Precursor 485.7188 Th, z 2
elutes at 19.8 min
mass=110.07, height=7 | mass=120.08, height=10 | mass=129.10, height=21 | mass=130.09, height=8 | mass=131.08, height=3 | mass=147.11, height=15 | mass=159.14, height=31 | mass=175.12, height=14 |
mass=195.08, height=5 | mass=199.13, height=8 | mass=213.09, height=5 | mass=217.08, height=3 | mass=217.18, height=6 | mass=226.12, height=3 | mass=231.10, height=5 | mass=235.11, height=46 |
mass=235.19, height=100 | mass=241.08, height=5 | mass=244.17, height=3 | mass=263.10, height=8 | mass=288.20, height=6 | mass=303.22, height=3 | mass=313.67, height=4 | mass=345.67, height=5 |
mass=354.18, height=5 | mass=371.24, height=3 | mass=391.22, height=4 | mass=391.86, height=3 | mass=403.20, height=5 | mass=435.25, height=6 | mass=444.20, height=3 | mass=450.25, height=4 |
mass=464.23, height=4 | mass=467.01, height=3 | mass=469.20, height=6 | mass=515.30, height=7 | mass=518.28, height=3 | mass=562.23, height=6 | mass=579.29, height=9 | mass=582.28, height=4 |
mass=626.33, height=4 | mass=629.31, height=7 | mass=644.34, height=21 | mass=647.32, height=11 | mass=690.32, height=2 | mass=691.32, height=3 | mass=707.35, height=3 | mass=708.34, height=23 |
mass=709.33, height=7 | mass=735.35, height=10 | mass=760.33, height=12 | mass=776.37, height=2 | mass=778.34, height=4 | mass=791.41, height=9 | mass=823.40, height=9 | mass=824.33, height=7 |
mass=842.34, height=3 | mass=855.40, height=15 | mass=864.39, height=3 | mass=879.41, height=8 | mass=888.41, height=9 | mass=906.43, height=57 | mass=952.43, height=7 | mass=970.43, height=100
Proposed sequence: DFEEM(+15.99)RK
Confidence: confident
Matched intensity: 46%; Cleavages seen: 6 of 6; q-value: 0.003; Source protein: Cytochrome c oxidase subunit 6C (Cox6c, Q9CPQ1); Observed mass: 969.423 Da; Residues whose order the peaks leave open: none
Identified fragments: 120.08 [F immonium], 129.10 [y1-H2O], 130.09 [y1-NH3], 147.11 [y1], 235.11 [a2], 263.10 [b2], 303.22 [y2], 345.67 [y5-H2O(2+)], 450.25 [y3], 515.30 [y4-CH4SO], 562.23 [internal EEM(+15.99)R], 579.29 [y4], 644.34 [y5-CH4SO], 690.32 [y5-H2O], 691.32 [y5-NH3], 708.34 [y5], 760.33 [b6-CH4SO], 791.41 [y6-CH4SO], 824.33 [b6], 855.40 [y6], 970.43 [p]

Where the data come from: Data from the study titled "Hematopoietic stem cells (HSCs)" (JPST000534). Sample source (organism): Mus musculus. Recorded for this sample: material: hematopoietic stem cells. Proteolysis was carried out with trypsin. Acquisition instrument: Orbitrap Fusion Lumos.